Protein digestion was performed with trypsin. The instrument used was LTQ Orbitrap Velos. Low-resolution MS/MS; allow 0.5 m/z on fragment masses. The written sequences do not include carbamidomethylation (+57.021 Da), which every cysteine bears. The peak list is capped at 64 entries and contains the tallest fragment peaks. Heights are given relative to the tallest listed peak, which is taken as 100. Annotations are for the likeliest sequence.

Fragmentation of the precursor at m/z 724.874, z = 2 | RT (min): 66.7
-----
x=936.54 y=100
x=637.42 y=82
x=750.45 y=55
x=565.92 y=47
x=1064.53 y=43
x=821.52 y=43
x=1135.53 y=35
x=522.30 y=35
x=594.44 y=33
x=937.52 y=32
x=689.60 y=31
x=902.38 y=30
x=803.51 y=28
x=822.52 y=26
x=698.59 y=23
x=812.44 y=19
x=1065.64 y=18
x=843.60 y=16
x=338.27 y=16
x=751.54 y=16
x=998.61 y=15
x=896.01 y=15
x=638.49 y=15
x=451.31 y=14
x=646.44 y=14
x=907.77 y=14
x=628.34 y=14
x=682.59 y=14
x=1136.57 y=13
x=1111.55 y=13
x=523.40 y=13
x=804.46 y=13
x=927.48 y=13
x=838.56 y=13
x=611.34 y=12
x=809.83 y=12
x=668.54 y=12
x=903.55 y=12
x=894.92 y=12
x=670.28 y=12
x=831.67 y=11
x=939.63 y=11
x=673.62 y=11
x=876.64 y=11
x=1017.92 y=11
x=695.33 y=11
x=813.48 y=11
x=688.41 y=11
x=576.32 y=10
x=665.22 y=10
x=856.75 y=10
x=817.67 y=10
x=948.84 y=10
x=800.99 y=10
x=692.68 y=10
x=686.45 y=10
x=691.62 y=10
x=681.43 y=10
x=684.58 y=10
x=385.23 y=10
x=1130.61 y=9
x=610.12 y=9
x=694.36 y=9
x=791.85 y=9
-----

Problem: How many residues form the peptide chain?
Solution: It has 13 residues.

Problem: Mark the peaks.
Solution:
mz,ion
338.27,y2
385.23,b4
451.31,y3
522.30,y4
523.40,y4 M+1
611.34,b6-NH3
628.34,b6
637.42,y5
638.49,y5 M+1
668.54,y12²⁺
681.43,b7-H2O
750.45,y6
751.54,y6 M+1
803.51,y7-H2O
812.44,b8
813.48,b8 M+1
821.52,y7
822.52,y7 M+1
927.48,b9
936.54,y8
937.52,y8 M+1
998.61,b10
1064.53,y9
1065.64,y9 M+1
1111.55,b11
1135.53,y10
1136.57,y10 M+1

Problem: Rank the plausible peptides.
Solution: LAEAQDALDALYR
Est. probability: 99%
Other possibilities: none close

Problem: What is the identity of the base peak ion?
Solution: m/z 936.54 is y8: the last 8 residues (DALDALYR), charge 1+.

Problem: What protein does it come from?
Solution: Tektin (TEKT2, A0A8V0YQ52), residues 343 to 355.

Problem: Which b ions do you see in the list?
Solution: b4, b6, b8, b9, b10 and b11.

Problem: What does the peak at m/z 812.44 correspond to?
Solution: The signal at m/z 812.44 is annotated b8: the first 8 residues (LAEAQDAL), charge 1+.